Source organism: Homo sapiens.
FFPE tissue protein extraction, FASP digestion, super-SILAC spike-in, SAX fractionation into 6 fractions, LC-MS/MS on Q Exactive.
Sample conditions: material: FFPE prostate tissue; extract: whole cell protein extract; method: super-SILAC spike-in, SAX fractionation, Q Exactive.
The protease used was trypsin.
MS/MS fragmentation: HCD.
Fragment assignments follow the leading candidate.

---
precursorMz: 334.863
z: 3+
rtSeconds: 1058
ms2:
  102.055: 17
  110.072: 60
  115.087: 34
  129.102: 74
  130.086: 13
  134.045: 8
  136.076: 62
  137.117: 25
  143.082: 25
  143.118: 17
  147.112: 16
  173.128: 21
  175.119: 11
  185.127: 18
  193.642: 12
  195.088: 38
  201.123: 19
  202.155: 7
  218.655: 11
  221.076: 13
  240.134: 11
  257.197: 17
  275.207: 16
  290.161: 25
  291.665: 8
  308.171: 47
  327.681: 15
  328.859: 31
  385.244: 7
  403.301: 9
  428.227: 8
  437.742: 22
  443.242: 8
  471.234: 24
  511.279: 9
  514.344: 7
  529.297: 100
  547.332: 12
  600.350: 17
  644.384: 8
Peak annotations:
147.112 → y1 +K
275.207 → y2 +K
403.301 → y3 +K
202.155 → y3^2+
195.088 → b2 +HG
308.171 → b3 +L
471.234 → b4 +Y
129.102 → y1-18
130.086 → y1-17
257.197 → y2-18
193.642 → y3-17^2+
290.161 → b3-18
443.242 → a4
328.859 → p-18^3+
102.055 → immonium E
110.072 → immonium H
136.076 → immonium Y
Matches:
- HGLYEKKK, probability 99%
Modified residues: none; Elemental formula: C46H75N13O12; Bonds covered: 6 of 7; Source protein: Small ribosomal subunit protein eS24 (RPS24, P62847); Protein positions: 94-101; Organism: Homo sapiens; Neutral mass: 1001.567 Da